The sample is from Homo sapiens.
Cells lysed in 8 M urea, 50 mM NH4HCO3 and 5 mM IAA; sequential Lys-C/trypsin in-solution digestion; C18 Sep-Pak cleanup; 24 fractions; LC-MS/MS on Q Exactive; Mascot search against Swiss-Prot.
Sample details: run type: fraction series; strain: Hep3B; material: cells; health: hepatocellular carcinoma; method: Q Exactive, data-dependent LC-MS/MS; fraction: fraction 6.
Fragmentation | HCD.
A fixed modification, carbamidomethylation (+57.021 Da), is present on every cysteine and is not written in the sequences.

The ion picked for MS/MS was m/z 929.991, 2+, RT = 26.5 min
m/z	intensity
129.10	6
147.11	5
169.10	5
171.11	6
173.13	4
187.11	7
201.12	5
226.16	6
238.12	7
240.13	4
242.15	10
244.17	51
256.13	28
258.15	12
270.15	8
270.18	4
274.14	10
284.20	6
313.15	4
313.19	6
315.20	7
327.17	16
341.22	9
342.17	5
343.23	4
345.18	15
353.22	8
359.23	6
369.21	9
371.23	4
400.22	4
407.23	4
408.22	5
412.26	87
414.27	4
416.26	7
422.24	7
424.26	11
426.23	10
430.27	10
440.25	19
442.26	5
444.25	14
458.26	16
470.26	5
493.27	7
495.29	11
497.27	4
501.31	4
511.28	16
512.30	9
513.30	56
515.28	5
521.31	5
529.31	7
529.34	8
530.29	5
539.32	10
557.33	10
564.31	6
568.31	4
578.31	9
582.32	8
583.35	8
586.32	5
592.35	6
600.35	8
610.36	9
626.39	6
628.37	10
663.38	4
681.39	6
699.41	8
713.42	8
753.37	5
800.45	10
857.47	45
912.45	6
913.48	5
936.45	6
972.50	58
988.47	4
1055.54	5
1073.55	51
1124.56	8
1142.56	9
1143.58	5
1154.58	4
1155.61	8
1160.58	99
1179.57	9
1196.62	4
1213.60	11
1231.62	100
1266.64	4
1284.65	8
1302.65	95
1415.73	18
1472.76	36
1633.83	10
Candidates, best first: {"VSSLGLAASTN(deam)GSSITPAPK": "99%"}
Modifications: deamidation on N11 | Elemental formula: C79H135N21O30 | Calculated monoisotopic mass: 1857.9684 Da | Intensity explained: 74% | Cleavages seen: 18 of 19 | Protein: AT-rich interactive domain-containing protein 3A (ARID3A, Q99856) | Position in protein: 377-396 | Residues the ladder does not order: V1-S2
Matched peaks: y1-H2O at 129.10, y1 at 147.11, b2-H2O at 169.10, int. LG at 171.11, int. SL-CO at 173.13, b2 at 187.11, int. SL at 201.12, y2-H2O at 226.16, int. SLG-H2O at 240.13, int. GLA at 242.15, y2 at 244.17, b3-H2O at 256.13, int. SLG at 258.15, int. TPA at 270.15, b3 at 274.14, int. LGL at 284.20, int. GLAA at 313.19, y3 at 315.20, int. SSLG at 345.18, b4-H2O at 369.21, int. SLGL at 371.23, y4 at 412.26, b5-H2O at 426.23, b5 at 444.25, y5-H2O at 495.29, y5 at 513.30, a6 at 529.34, b6-H2O at 539.32, b6 at 557.33, b7-H2O at 610.36, y6 at 626.39, b7 at 628.37, b8-H2O at 681.39, b8 at 699.41, y7 at 713.42, y8 at 800.45, y9 at 857.47, y10 at 972.50, y11-H2O at 1055.54, y11 at 1073.55, y12-H2O at 1142.56, y12 at 1160.58, y13-H2O at 1213.60, y13 at 1231.62, y14-H2O at 1284.65, y14 at 1302.65, y15 at 1415.73, y16 at 1472.76